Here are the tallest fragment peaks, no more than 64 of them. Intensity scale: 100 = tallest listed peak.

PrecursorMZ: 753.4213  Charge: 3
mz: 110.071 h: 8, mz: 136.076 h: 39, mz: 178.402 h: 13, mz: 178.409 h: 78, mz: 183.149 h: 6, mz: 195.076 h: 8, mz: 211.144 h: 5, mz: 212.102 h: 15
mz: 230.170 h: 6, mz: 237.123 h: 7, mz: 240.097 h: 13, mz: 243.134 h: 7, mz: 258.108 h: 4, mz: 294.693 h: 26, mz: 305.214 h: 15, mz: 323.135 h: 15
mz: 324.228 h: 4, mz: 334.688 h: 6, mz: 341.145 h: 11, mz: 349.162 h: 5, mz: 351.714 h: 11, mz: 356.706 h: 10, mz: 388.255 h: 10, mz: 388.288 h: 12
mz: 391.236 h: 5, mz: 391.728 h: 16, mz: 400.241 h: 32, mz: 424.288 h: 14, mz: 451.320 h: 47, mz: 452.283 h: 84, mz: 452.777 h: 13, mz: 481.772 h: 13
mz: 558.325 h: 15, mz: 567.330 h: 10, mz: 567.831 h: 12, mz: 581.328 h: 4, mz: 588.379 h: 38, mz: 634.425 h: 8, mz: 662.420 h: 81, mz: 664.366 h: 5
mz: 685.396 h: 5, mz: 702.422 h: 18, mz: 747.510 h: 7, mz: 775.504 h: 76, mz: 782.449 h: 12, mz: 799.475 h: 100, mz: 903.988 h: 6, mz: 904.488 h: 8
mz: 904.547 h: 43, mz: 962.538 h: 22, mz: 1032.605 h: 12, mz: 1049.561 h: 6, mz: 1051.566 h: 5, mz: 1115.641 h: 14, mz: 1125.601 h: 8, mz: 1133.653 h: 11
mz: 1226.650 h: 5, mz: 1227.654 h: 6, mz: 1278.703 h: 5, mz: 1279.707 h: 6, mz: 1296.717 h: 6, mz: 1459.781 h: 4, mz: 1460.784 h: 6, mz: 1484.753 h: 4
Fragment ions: [(451.320, "y1+ +K[TMTpro]"), (588.379, "y2+ +H"), (294.693, "y2++"), (702.422, "y3+ +N"), (351.714, "y3++"), (799.475, "y4+ +P"), (400.241, "y4++"), (962.538, "y5+ +Y"), (481.772, "y5++"), (1125.601, "y6+ +Y"), (1226.650, "y7+ +T"), (903.988, "y12++"), (452.283, "b1+ +[TMTpro]-F"), (662.420, "b3+ +PL"), (775.504, "b4+ +I"), (904.547, "b5+ +E"), (1032.605, "b6+ +Q"), (1133.653, "b7+ +T"), (1296.717, "b8+ +Y"), (1459.781, "b9+ +Y"), (685.396, "y3-NH3+"), (782.449, "y4-NH3+"), (391.728, "y4-NH3++"), (1115.641, "b7-H2O+"), (1278.703, "b8-H2O+"), (424.288, "a1+"), (634.425, "a3+"), (747.510, "a4+"), (183.149, "int PL-CO"), (211.144, "int PL"), (212.102, "int PN"), (240.097, "int EQ-H2O"), (243.134, "int IE"), (258.108, "int EQ"), (324.228, "int PLI"), (349.162, "int PNH"), (581.328, "int PLIEQ"), (110.071, "Imm-H"), (136.076, "Imm-Y"), (305.214, "cleaved tag"), (904.488, "y12++ 13C"), (1227.654, "y7+ 13C"), (1279.707, "b8-H2O+ 13C"), (1460.784, "b9+ 13C")]
Call: [TMTpro]-FPLIEQTYYPNHK[TMTpro]
Conf.: 0.99
Chemical formula: C95[13C]14H162N20[15N]4O27
Theoretical neutral mass: 2257.2392 Da
Mass error: +1.3 ppm
Bond coverage: 11 of 12
Source protein: Synapsin-2 (SYN2, Q92777)
Residues: 244-256
Organism: Homo sapiens
Observed mass: 2257.242 Da
Order not shown by the fragments: P2-L3

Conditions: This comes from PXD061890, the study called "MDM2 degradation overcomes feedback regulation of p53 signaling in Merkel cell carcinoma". The sample was prepared from Homo sapiens. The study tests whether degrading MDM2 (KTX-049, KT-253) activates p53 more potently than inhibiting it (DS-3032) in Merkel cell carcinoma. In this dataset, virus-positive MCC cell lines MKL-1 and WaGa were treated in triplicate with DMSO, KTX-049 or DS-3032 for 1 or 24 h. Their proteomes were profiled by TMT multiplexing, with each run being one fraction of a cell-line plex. Enzyme: trypsin. Setup: Orbitrap Fusion Lumos, HCD.